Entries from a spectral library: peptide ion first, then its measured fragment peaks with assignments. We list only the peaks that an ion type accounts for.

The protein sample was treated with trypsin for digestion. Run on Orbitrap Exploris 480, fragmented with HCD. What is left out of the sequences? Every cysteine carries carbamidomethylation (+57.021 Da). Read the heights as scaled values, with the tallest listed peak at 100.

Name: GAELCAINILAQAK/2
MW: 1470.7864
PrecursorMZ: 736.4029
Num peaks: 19
101.071 39 a2
102.055 52 E immonium
129.066 62 b2
129.102 37 y1-H2O
133.043 22 C(cam) immonium
147.112 34 y1
201.124 28 y2-NH3
218.151 29 y2
258.108 87 b3
346.210 19 y3
371.192 19 b4
417.239 35 y4
530.332 36 y5
602.264 18 b6
757.458 64 y7
941.579 74 y9
1055.559 55 b10
1101.609 100 y10
1214.693 26 y11
Confidence: 99%

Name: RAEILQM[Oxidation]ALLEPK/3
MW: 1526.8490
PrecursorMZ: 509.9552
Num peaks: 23
101.071 55 Q immonium
102.055 22 E immonium
129.102 43 y1-H2O
130.086 13 y1-NH3
147.113 42 y1
226.155 13 y2-H2O
244.165 95 y2
355.198 28 y3-H2O
357.188 28 b3
373.207 12 y3
429.726 20 b7^2
442.279 25 a4
470.272 100 b4
486.290 27 y4
583.354 79 b5
599.374 28 y5
670.419 37 y6
691.369 14 b12^2
711.415 43 b6
753.452 12 y7-CH4SO
817.438 70 y7
928.476 16 y8-NH3
929.478 16 b8
Confidence: 99%